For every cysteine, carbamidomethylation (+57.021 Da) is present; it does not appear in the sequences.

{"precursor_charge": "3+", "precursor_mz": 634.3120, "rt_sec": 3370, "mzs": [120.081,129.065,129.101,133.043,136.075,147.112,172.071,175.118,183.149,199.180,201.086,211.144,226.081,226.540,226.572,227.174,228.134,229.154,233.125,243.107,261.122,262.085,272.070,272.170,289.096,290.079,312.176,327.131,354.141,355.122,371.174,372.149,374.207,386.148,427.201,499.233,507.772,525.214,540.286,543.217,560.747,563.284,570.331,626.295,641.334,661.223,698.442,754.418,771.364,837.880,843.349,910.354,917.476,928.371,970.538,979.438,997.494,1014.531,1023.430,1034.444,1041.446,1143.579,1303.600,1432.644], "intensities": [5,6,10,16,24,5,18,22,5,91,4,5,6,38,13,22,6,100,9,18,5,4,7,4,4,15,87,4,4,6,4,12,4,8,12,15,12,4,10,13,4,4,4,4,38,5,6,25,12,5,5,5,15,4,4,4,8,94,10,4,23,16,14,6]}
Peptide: IINGAECEPYLTIDHR (99%)
Intensity explained: 64%
Cleavages seen: 12 of 15
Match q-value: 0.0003
Specificity: one end was not made by the enzyme
Residues the ladder does not order: N3-A5
Interpreted peaks: 129.065 is GA internal, 133.043 is imm C(cam), 136.075 is imm Y, 172.071 is NG internal, 175.118 is y1, 199.180 is a2, 201.086 is AE internal, 227.174 is b2, 228.134 is IN internal, 233.125 is PY-CO internal, 243.107 is NGA internal, 261.122 is PY internal, 262.085 is EC-CO internal, 272.070 is EC-H2O internal, 290.079 is EC internal, 312.176 is y2, 372.149 is NGAE internal, 374.207 is PYL internal, 427.201 is y3, 507.772 is y8^2+, 540.286 is y4, 563.284 is y9-H2O^2+, 641.334 is y5, 754.418 is y6, 837.880 is y14^2+, 917.476 is y7, 997.494 is y8-NH3, 1014.531 is y8, 1143.579 is y9, 1303.600 is y10, 1432.644 is y11

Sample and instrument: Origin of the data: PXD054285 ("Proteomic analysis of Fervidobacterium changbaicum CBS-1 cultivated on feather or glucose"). Species of origin: Fervidobacterium changbaicum. Conditions of this sample: strain: CBS-1; genome: CP026721. Digest: trypsin. The mass spectrometer was Orbitrap Exploris 480.